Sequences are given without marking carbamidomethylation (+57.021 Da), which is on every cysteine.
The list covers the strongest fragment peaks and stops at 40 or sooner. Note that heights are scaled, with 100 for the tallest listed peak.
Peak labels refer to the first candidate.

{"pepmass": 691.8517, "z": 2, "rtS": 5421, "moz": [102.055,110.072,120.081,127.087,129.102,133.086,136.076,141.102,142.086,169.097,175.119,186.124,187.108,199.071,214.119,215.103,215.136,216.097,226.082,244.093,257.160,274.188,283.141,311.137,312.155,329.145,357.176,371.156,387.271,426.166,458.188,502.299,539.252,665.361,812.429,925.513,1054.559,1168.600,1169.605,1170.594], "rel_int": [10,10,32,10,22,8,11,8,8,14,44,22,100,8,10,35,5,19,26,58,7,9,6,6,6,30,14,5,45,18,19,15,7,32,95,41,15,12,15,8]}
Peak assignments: 175.119 y1, 274.188 y2, 387.271 y3, 502.299 y4, 665.361 y5, 812.429 y6, 925.513 y7, 1054.559 y8, 1168.600 y9, 215.103 b2, 329.145 b3, 458.188 b4, 257.160 y2-NH3, 311.137 b3-H2O, 187.108 a2, 186.124 internal VN-CO, 214.119 internal VN, 216.097 internal NE-CO, 226.082 internal NE-H2O, 244.093 internal NE, 357.176 internal NEI, 426.166 internal FYD, 539.252 internal IFYD, 102.055 immonium E, 120.081 immonium F, 136.076 immonium Y, 1169.605 y9 13C
Candidate: N(deam)VNEIFYDLVR
Conf.: secure, 99%
PTMs: deamidation on N1 | Molecular formula: C63H95N15O20 | Calculated monoisotopic mass: 1381.6878 Da | Precursor mass error: +0.8 ppm | Intensity explained: 87% | Measured neutral mass: 1381.689 Da

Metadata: Sample from Homo sapiens. HEPES/NP-40 lysis, reduction, alkylation, in-solution trypsin digestion, C18 desalting, SCX fractionation, Fe-IMAC phosphopeptide enrichment; EASY-nLC C18 nano-LC on a Q Exactive, positive-mode DDA top-10 HCD, 110 min gradient. Sample conditions: material: primary macrophages; treatment: uninfected; time: 6 h; extract: phosphopeptide enrichment (iron affinity); method: Q Exactive positive DDA top10 HCD, 110 min gradient. Fragmentation type: HCD.